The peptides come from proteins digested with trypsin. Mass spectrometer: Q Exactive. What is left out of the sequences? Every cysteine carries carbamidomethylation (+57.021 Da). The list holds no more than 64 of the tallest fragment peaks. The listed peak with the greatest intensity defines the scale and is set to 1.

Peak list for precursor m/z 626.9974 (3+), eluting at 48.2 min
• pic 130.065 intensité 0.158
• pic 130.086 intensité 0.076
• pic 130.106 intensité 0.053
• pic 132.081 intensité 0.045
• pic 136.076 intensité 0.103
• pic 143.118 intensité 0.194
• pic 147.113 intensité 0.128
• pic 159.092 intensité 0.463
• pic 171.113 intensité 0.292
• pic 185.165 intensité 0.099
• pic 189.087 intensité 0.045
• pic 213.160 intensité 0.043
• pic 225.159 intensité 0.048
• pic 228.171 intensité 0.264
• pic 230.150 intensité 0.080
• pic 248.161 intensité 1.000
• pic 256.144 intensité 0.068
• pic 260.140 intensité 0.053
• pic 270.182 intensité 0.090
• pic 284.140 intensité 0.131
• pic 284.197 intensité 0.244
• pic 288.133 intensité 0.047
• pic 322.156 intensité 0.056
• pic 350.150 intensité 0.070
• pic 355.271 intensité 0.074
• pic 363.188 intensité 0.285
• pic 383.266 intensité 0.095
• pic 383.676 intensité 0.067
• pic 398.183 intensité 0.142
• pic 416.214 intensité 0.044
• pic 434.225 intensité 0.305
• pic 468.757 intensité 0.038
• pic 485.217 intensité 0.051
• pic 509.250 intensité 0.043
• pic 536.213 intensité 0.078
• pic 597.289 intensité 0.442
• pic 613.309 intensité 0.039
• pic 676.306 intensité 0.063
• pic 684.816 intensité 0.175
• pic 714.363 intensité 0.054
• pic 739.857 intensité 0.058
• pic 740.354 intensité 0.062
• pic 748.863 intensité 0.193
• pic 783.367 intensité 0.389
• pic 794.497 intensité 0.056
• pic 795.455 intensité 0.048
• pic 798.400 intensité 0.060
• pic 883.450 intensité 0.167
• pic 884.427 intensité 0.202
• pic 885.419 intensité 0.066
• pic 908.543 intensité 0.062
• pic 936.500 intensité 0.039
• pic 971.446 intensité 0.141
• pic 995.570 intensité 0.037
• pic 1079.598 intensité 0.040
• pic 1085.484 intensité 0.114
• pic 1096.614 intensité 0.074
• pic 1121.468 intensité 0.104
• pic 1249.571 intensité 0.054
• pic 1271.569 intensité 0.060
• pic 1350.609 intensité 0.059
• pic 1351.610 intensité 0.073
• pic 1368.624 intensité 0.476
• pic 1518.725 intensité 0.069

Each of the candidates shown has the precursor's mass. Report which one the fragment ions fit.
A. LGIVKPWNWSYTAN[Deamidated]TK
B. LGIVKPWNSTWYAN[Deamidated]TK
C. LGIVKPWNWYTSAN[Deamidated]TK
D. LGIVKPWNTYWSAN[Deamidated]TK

Candidate B: LGIVKPWNSTWYAN[Deamidated]TK.

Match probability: 0.99
Peak annotations:
y1-NH3 130.09
imm Y 136.08
a2 143.12
y1 147.11
imm W 159.09
b2 171.11
int IV-CO 185.17
int ST 189.09
int IV 213.16
int VK 228.17
y2-H2O 230.15
y2 248.16
int PW-CO 256.14
int TW-CO 260.14
int GIV 270.18
int PW 284.14
b3 284.20
int TW 288.13
int WY-CO 322.16
int WY 350.15
a4 355.27
y3 363.19
b4 383.27
y6-NH3²⁺ 383.68
int PWN 398.18
y4-H2O 416.21
y4 434.23
int PWNS 485.22
int WYAN[Deamidated] 536.21
y5 597.29
y11-NH3²⁺ 676.31
y11²⁺ 684.82
y12-H2O²⁺ 739.86
y12-NH3²⁺ 740.35
y12²⁺ 748.86
y6 783.37
b7 794.50
y13²⁺ 798.40
y15²⁺ 883.45
b8 908.54
y8 971.45
b9 995.57
b10-NH3 1079.60
y9 1085.48
b10 1096.61
y10 1271.57
y11-H2O 1350.61
y11-H2O 13C 1351.61
y11 1368.62